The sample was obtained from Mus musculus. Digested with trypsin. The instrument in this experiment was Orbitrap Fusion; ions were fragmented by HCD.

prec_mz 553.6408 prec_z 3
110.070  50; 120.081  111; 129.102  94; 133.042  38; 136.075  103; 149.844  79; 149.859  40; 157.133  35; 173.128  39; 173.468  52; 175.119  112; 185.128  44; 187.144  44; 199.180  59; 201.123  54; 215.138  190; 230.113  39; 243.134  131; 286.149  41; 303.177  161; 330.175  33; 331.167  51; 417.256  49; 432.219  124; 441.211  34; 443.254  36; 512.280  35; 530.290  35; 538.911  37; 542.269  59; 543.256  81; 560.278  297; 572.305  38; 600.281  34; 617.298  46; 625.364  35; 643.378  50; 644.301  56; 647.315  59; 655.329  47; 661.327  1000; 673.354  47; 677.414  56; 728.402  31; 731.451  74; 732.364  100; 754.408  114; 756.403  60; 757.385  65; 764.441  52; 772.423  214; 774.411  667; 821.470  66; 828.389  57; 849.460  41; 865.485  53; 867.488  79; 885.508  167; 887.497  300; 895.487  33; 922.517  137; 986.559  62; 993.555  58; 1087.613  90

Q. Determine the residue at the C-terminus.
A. Arginine, symbol R.

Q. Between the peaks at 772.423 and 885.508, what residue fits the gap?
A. The distance between the peaks is 113.085, which fits the residue mass of leucine or isoleucine (L/I), 113.084.

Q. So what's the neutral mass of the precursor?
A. First m/z − 1.00728, then × 3: 1657.901 Da.

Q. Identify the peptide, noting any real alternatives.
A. IESK[GG]TVIITQEQR
Confidence: 0.99

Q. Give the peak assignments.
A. 173.128 is internal-TV-CO, 175.119 is y1+, 201.123 is internal-TV, 215.138 is a2+, 230.113 is internal-TQ, 243.134 is b2+, 286.149 is y2-NH3+, 303.177 is y2+, 330.175 is internal-SK[GG], 331.167 is y5++, 432.219 is y3+, 443.254 is b7++, 530.290 is internal-SK[GG]TV, 542.269 is y4-H2O+, 543.256 is y4-NH3+, 560.278 is y4+, 572.305 is b4+, 644.301 is y5-NH3+, 661.327 is y5+, 673.354 is b5+, 754.408 is b6-H2O+, 756.403 is y6-H2O+, 757.385 is y6-NH3+, 772.423 is b6+, 774.411 is y6+, 867.488 is b7-H2O+, 885.508 is b7+, 887.497 is y7+, 986.559 is y8+, 1087.613 is y9+

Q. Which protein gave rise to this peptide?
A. Phosphoenolpyruvate carboxykinase, cytosolic [GTP] (Pck1, Q9Z2V4), residues 88 to 100.

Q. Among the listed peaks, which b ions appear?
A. b2, b4, b5, b6 and b7.

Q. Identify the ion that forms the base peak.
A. The ion at m/z 661.327 is y5+, corresponding to the last 5 residues (TQEQR), charge 1+.

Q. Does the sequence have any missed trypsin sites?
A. No site was missed.